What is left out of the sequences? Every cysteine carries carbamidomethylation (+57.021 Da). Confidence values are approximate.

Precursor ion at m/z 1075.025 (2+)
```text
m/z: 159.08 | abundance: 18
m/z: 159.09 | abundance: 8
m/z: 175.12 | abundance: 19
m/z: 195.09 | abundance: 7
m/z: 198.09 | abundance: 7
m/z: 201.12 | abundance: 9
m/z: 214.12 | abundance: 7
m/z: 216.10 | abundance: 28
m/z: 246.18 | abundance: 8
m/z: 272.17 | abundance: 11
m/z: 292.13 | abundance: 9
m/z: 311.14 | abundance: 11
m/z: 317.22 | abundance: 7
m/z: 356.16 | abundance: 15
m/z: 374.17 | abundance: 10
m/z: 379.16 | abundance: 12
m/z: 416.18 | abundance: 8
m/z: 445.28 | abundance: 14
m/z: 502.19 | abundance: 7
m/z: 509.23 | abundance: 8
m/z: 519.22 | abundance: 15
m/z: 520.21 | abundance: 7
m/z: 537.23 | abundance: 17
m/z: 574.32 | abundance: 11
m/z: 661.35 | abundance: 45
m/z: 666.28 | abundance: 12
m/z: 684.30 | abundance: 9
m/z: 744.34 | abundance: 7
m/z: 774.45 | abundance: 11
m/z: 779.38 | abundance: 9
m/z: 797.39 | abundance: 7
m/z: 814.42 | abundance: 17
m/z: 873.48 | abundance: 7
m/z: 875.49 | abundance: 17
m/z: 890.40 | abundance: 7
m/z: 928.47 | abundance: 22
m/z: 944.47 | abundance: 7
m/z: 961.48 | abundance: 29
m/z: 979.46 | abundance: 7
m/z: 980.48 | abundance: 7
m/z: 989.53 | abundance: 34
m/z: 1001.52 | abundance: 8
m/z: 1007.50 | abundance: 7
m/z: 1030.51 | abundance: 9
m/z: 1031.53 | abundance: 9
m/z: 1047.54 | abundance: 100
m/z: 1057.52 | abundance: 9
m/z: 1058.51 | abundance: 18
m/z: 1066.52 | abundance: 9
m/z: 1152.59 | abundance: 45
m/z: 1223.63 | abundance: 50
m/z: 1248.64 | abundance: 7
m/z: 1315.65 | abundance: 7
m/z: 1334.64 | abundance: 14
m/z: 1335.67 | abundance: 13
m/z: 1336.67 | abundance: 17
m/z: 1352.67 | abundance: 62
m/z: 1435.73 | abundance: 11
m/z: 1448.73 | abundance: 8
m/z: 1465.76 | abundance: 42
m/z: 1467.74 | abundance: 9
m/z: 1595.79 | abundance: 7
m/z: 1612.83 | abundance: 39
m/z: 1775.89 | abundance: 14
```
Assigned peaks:
159.08 b2+
198.09 int SQ-H2O
201.12 int IS
216.10 int SQ
246.18 y2+
292.13 int QY
311.14 int YF
317.22 y3+
356.16 b4-H2O+
374.17 b4+
379.16 int SQY
416.18 int SEQA
445.28 y4+
519.22 b5-H2O+
520.21 b5-NH3+
537.23 b5+
574.32 y5+
661.35 y6+
666.28 b6-H2O+
684.30 b6+
779.38 b7-H2O+
797.39 b7+
875.49 y8+
979.46 b9-H2O+
989.53 y9+
1066.52 parent-NH3++
1152.59 y10+
1223.63 y11+
1352.67 y12+
1448.73 y13-NH3+
1465.76 y13+
1595.79 y14-NH3+
1612.83 y14+
1775.89 y15+
Sequences that fit:
  SASQYFLEAYNTISEQAVK 99%
Chemical formula: C96H145N23O33
Calculated monoisotopic mass: 2148.0375 Da
Share of listed intensity explained: 60%
Backbone bonds with an ion: 14 of 18
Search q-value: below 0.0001
Measured neutral mass: 2148.035 Da

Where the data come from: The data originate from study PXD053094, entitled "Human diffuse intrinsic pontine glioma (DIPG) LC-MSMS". organism=Homo sapiens. The study examines how H3.3K27M oncohistones drive CREB5/ID1 expression to sustain stem-like states in diffuse intrinsic pontine glioma cells, and how CREB5 cooperates with BRG1. Flag-tag immunoprecipitation coupled with mass spectrometry was used to identify interaction partners of a Flag-tagged bait, compared with an empty-vector control. Whole-cell lysates of DIPG cells immunoprecipitated with anti-Flag affinity gel, eluates run on SDS-PAGE, Coomassie-stained bands excised, in-gel digested and analysed by LC-MS/MS on a Q Exactive HF; database search against human UniProt at 1% FDR. Sample conditions: material: anti-Flag immunoprecipitate from whole-cell lysate; extract: Flag affinity pull-down, SDS-PAGE gel bands. The enzyme used for digestion was trypsin. Acquisition: HCD on Q Exactive HF.